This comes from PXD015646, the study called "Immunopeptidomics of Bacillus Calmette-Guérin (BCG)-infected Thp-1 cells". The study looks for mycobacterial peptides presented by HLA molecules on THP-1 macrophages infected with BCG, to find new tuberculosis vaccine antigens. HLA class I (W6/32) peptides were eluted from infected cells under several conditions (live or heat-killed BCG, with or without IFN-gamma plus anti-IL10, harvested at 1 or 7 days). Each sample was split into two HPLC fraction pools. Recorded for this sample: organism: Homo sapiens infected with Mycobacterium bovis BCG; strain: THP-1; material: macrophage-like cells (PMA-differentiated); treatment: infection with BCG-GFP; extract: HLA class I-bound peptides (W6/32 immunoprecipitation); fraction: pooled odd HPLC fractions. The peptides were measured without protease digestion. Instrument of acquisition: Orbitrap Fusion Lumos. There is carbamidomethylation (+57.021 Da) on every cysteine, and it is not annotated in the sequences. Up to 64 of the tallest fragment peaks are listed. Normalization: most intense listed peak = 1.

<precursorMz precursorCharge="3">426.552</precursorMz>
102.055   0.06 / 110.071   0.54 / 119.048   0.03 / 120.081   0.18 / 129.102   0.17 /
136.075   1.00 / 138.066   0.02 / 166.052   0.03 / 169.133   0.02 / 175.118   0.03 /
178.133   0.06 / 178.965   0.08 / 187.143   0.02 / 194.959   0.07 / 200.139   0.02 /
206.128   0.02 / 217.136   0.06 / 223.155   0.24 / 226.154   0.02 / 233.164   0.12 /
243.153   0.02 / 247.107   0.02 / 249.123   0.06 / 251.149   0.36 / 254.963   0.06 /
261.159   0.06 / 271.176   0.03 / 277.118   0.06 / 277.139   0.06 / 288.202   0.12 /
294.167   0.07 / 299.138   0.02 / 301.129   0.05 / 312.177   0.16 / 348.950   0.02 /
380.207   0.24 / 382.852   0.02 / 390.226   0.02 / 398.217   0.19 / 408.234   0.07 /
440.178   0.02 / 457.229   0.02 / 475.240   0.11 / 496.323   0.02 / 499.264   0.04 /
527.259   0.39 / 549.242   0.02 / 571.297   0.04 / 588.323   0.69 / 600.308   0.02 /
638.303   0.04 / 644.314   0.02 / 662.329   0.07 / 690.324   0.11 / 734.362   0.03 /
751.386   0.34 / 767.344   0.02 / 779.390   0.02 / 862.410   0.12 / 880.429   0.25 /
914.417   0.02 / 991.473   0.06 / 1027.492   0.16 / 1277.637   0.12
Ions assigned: 288.202 is y2, 588.323 is y4, 751.386 is y5, 880.429 is y6, 1027.492 is y7, 251.149 is b2, 398.217 is b3, 527.259 is b4, 690.324 is b5, 271.176 is y2-NH3, 408.234 is y3-NH3, 571.297 is y4-NH3, 734.362 is y5-NH3, 862.410 is y6-H2O, 380.207 is b3-H2O, 223.155 is a2, 499.264 is a4, 662.329 is a5, 1277.637 is parent, 233.164 is int LF-CO, 249.123 is int FE-CO, 261.159 is int LF, 277.118 is int FE, 294.167 is int HR, 301.129 is int YH, 440.178 is int FEY, 457.229 is int YHR, 102.055 is immonium E, 110.071 is immonium H, 120.081 is immonium F, 136.075 is immonium Y
Peptide matches:
* HLFEYYHRL (99%)
Monoisotopic mass: 1276.6353 Da
Backbone bonds with an ion: 5 of 8
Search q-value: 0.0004
Protein match: Galectin-9 (LGALS9, O00182)
Position in protein: 325-333